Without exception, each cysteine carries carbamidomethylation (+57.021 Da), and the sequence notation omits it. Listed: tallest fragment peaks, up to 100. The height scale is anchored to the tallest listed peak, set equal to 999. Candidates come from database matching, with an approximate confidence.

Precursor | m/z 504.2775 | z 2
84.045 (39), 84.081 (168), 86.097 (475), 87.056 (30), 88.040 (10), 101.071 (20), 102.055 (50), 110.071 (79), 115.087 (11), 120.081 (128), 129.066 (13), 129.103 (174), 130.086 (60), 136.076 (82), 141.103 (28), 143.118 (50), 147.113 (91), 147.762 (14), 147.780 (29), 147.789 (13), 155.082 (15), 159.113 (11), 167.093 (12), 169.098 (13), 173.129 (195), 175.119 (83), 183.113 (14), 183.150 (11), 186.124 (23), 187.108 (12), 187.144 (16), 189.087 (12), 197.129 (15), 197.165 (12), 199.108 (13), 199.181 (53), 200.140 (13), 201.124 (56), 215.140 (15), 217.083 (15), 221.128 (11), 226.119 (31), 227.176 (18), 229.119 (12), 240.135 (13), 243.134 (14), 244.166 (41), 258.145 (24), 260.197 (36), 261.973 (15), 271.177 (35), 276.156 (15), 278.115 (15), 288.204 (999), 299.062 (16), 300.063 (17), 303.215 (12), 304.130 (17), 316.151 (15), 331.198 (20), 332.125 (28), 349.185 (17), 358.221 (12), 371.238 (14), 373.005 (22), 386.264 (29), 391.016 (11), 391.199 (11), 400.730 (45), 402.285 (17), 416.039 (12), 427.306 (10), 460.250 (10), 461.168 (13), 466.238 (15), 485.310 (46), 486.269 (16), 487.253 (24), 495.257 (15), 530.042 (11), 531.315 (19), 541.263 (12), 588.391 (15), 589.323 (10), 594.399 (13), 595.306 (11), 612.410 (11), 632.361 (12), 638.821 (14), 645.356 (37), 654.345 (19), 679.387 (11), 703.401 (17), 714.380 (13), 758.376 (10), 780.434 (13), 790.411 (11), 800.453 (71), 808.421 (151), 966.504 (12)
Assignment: unknown
Precursor neutral mass: 1006.540 Da

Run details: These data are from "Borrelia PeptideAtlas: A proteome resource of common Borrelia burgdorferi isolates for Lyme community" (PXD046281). Derived from Borreliella burgdorferi. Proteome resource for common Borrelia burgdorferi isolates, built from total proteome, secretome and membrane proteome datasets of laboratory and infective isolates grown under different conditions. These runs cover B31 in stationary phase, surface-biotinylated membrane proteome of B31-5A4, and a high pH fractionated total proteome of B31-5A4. Cultured spirochetes; membrane proteins enriched by surface biotinylation, total proteome fractionated by high pH reversed-phase chromatography; tryptic digests analysed by LC-MS/MS (Q Exactive and other instruments). Sample details: run type: fraction series; strain: B31-5A4; extract: total proteome, high pH reversed-phase fractionation; fraction: fraction 5.